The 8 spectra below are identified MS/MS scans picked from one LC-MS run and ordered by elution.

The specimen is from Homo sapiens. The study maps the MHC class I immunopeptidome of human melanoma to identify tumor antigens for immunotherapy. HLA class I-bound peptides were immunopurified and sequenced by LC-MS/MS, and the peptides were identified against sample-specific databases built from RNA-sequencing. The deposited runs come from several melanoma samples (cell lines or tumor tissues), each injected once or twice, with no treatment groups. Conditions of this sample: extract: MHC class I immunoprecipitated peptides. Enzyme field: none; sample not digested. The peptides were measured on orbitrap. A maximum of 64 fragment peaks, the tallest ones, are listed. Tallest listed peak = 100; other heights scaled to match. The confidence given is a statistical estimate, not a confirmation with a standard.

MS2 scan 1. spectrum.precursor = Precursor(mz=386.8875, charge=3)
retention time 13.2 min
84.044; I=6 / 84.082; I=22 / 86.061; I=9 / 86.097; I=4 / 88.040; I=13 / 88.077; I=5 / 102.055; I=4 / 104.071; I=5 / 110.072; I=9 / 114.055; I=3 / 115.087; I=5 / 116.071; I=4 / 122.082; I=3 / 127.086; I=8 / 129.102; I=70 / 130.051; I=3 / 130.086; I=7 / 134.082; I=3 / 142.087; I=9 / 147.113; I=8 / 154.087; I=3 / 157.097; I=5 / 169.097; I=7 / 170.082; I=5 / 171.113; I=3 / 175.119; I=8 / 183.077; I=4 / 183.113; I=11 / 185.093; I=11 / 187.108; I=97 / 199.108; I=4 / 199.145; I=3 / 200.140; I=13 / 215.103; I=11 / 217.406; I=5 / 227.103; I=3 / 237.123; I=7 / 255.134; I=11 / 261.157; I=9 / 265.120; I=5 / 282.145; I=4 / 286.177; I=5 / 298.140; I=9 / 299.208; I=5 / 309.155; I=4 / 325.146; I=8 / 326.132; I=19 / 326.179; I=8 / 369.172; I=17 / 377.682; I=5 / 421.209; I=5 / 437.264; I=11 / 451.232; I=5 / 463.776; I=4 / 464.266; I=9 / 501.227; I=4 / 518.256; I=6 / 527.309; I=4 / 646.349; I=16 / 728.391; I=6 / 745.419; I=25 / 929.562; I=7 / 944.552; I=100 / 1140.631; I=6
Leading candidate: DVAKVKQENK - 99%
Molecular formula: C49H87N15O17; Measured neutral mass: 1157.641 Da
Peak labels: 944.552 y8 | 187.108 a2 | 129.102 y1-H2O | 745.419 y6 | 84.082 immonium K-NH3 | 646.349 y5 | 88.040 a1 | 200.140 int(AK) | 215.103 b2 | 437.264 y7²⁺ | 261.157 y2 | 464.266 y8-NH3²⁺ | 147.113 y1 | 130.086 y1-NH3 | 518.256 y4 | 84.044 immonium E-H2O | 728.391 y6-NH3 | 299.208 int(VAK) | 463.776 y8-H2O²⁺ | 199.108 b4-NH3²⁺ | 102.055 immonium E | 501.227 y4-NH3 | 171.113 int(VA)

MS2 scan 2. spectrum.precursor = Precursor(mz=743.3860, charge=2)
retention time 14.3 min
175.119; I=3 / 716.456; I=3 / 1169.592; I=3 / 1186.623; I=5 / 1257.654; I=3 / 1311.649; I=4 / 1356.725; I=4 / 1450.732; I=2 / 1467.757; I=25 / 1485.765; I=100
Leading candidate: EVAPEEDERKKR - 90%
Molecular formula: C61H104N20O23; Measured neutral mass: 1484.757 Da
Peak labels: 1485.765 parent | 1186.623 y9 | 1311.649 b11 | 1356.725 y11 | 175.119 y1 | 1257.654 y10 | 1169.592 y9-NH3 | 716.456 y5

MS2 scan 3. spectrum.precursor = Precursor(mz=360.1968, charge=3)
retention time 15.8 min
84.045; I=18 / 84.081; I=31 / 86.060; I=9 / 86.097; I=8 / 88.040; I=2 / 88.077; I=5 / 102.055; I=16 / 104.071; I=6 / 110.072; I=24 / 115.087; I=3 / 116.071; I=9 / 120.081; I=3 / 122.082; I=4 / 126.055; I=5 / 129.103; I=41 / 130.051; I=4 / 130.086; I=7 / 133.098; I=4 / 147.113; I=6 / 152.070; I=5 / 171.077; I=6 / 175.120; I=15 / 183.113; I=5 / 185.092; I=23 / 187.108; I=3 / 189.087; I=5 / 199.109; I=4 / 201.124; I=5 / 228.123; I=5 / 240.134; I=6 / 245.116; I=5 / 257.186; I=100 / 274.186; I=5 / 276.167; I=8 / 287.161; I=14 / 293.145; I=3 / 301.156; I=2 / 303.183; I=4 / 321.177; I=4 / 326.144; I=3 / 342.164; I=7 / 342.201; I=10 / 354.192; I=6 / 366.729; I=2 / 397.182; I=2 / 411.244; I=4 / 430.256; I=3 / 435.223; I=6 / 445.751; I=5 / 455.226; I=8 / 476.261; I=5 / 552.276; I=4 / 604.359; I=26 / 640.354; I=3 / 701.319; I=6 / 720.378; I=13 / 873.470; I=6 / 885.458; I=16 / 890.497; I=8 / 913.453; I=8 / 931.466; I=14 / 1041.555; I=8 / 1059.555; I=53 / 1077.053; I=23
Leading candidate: STHLTQHVR - 90%
Molecular formula: C45H75N17O14; Measured neutral mass: 1077.569 Da
Peak labels: 110.072 immonium H | 84.045 immonium Q-NH3 | 175.120 y1 | 890.497 y7 | 86.097 immonium L/I | 171.077 b2-H2O | 354.192 parent-H2O³⁺ | 873.470 y7-NH3 | 189.087 b2 | 445.751 y7²⁺ | 274.186 y2 | 411.244 y3 | 326.144 b3 | 640.354 y5

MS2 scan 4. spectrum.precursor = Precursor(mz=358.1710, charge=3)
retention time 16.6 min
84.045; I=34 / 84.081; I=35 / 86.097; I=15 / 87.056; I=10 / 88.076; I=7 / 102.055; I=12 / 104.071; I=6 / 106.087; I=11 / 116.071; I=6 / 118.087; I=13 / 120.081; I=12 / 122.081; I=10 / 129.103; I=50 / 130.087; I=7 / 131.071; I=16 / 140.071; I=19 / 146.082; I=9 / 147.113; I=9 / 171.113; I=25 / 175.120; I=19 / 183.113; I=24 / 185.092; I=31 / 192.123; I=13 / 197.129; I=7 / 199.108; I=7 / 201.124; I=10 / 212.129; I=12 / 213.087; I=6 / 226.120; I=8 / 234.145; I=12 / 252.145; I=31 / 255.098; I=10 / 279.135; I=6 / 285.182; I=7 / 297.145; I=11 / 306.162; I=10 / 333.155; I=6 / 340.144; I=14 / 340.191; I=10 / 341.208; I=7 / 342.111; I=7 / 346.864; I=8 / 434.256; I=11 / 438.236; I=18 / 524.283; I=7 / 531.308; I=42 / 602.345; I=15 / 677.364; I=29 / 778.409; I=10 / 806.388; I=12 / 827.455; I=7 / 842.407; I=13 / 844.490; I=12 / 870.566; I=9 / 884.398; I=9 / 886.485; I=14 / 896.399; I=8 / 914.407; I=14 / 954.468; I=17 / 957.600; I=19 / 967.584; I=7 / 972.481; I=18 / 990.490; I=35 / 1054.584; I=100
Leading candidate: ETM(ox)EKGFSK - 90%
Molecular formula: C45H73N11O17S; Measured neutral mass: 1071.491 Da
Peak labels: 129.103 y1-H2O | 84.081 immonium K-NH3 | 84.045 immonium E-H2O | 677.364 y6-H2O | 438.236 y4 | 842.407 y7 | 120.081 immonium F | 102.055 a1 | 234.145 y2 | 778.409 y7-CH4SO | 147.113 y1 | 130.087 y1-NH3 | 213.087 b2-H2O

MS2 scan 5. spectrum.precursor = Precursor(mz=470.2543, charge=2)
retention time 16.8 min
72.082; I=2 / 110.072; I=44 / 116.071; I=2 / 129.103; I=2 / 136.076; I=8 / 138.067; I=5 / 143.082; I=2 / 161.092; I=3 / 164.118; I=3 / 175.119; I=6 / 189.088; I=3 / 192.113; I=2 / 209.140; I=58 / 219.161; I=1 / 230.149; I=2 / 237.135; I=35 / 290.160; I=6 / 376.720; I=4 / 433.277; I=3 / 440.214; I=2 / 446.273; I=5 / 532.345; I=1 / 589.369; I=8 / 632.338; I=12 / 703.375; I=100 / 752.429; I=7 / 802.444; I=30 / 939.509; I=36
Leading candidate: HVAGETVAR - 99%
Molecular formula: C39H66N14O13; Measured neutral mass: 938.494 Da
Peak labels: 703.375 y7 | 209.140 a2 | 110.072 immonium H | 939.509 parent | 237.135 b2 | 802.444 y8 | 632.338 y6 | 175.119 y1 | 290.160 b3-H2O | 446.273 y4 | 72.082 immonium V
Looks chimeric with: STYGVTKGK, 2+, precursor 470.76. Ions: 189.088 b2 | 433.277 y4 | 532.345 y5 | 589.369 y6 | 752.429 y7

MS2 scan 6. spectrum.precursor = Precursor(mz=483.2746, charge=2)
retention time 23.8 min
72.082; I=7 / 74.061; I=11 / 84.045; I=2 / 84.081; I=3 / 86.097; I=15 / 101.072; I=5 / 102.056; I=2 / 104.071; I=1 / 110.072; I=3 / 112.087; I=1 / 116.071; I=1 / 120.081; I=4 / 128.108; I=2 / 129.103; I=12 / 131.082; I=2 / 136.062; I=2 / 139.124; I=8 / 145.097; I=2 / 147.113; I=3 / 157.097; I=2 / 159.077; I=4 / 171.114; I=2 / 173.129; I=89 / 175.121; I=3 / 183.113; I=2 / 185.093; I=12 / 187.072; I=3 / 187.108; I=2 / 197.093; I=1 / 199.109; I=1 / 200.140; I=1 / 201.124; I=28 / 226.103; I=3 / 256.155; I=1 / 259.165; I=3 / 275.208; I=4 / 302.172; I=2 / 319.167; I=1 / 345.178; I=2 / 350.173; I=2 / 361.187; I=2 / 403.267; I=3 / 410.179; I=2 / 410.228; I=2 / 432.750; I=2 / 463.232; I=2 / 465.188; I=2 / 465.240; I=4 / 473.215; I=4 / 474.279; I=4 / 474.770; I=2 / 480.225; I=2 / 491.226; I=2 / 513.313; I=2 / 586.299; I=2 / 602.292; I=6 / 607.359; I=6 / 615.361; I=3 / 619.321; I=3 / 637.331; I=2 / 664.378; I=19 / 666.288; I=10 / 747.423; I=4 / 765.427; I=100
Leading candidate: TVTGGFGAKK - 99%
Molecular formula: C43H72N12O13; Measured neutral mass: 964.535 Da
Peak labels: 765.427 y8 | 173.129 a2 | 201.124 b2 | 664.378 y7 | 129.103 y1-H2O | 74.061 a1 | 72.082 immonium V | 602.292 b7-H2O | 607.359 y6 | 159.077 int(TG) | 747.423 y8-H2O | 275.208 y2 | 120.081 immonium F | 147.113 y1 | 403.267 y4 | 84.081 immonium K-NH3 | 410.228 b9²⁺ | 432.750 y9²⁺ | 302.172 b3 | 131.082 int(TG-CO) | 183.113 b2-H2O | 200.140 int(AK)

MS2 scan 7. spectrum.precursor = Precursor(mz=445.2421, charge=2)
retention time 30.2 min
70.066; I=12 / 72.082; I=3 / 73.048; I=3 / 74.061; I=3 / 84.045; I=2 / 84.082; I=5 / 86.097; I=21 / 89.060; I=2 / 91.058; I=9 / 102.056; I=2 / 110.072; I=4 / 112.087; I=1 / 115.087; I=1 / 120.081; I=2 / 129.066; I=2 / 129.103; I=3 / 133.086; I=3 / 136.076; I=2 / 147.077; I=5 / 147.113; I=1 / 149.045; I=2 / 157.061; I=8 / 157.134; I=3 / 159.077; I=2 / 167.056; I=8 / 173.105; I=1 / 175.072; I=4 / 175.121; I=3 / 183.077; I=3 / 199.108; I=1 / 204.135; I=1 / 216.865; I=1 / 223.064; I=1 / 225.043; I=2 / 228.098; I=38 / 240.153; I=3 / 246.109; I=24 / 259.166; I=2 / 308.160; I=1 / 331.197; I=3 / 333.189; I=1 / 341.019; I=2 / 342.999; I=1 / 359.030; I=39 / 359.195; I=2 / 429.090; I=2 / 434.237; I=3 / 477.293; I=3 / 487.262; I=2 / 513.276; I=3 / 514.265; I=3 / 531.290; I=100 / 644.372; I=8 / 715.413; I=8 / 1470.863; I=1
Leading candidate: SSALPTTGR - 99%
Molecular formula: C36H64N12O14; Measured neutral mass: 888.470 Da
Peak labels: 531.290 y5 | 228.098 b3-H2O | 246.109 b3 | 86.097 immonium L/I | 70.066 immonium P | 157.061 b2-H2O | 715.413 y7 | 644.372 y6 | 147.077 a2 | 175.072 b2 | 513.276 y5-H2O | 434.237 y4 | 74.061 immonium T | 175.121 y1 | 331.197 a4 | 514.265 y5-NH3 | 359.195 b4 | 159.077 int(SA) | 199.108 int(PT) | 112.087 immonium R-NH3 | 333.189 y3

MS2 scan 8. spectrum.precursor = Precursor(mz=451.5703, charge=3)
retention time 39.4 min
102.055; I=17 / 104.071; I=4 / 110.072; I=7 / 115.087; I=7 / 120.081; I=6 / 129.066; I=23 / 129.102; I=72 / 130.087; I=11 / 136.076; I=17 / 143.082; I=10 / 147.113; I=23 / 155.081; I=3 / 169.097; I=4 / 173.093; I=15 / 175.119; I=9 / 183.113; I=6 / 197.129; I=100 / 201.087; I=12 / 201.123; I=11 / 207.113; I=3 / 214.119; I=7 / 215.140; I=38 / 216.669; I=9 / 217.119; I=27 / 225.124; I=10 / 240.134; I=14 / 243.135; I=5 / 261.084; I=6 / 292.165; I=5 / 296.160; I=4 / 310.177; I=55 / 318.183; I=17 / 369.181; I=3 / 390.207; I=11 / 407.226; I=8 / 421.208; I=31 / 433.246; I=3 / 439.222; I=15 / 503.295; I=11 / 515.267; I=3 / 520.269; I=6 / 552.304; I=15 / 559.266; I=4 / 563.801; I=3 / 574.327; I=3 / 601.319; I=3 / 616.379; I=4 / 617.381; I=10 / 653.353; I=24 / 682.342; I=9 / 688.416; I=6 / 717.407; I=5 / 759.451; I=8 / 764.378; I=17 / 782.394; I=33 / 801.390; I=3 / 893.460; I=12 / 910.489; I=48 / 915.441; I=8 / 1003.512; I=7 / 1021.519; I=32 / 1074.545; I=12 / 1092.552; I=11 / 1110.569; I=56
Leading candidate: EIAEKETLEYK - 99%
Molecular formula: C60H97N13O22; Measured neutral mass: 1351.689 Da
Peak labels: 129.102 y1-H2O | 1110.569 y9 | 310.177 y2 | 910.489 y7 | 215.140 a2 | 782.394 y6 | 1021.519 y8-H2O | 421.208 y3-H2O | 653.353 y5 | 147.113 y1 | 136.076 immonium Y | 764.378 y6-H2O | 102.055 a1 | 552.304 y4 | 439.222 y3 | 173.093 int(AE-CO) | 893.460 y7-NH3 | 201.087 int(AE) | 1092.552 y9-H2O | 130.087 y1-NH3 | 225.124 b2-H2O | 682.342 b6-H2O | 520.269 y8²⁺ | 243.135 b2 | 292.165 y2-H2O | 296.160 b3-H2O